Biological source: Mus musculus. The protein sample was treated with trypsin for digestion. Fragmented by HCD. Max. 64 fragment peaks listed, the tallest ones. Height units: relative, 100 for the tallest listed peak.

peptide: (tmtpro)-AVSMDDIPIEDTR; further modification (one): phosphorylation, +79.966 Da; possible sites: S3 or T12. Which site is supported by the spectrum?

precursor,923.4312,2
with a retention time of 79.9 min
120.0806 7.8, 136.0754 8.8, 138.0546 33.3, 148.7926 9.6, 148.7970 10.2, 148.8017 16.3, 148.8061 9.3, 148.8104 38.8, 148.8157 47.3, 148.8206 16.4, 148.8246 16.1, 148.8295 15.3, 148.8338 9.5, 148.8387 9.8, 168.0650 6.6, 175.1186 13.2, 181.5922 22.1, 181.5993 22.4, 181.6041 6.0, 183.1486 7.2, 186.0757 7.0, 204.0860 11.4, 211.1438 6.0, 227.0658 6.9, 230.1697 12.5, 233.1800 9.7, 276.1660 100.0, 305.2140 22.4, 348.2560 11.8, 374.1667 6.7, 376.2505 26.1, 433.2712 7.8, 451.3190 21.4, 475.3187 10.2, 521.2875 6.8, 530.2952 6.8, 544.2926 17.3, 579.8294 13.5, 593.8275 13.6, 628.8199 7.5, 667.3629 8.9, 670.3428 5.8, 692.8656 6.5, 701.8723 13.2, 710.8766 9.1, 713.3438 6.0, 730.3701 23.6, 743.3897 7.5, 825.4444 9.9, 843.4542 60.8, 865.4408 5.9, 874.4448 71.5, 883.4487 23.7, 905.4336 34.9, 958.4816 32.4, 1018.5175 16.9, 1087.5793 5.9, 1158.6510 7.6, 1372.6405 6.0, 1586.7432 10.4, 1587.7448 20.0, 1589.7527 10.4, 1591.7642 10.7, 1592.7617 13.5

With the modification at S3, the peptide reads (tmtpro)-AVS(ph)MDDIPIEDTR. Ion evidence (y2 at 276.1660, y7 at 843.4542 and y8 at 958.4816) fits S3, not T12.

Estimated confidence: very strong
Peak identities: 175.12: y1, 183.15: internal IP-28, 211.14: internal IP, 276.17: y2, 305.21: whole tag, 348.26: a1, 374.17: y3-17, 376.25: b1, 475.32: b2, 713.34: y6-17, 730.37: y6, 825.44: y7-18, 843.45: y7, 874.44: prec-98(2+), 905.43: b6-98, 958.48: y8, 1018.52: b7-98, 1372.64: y12-98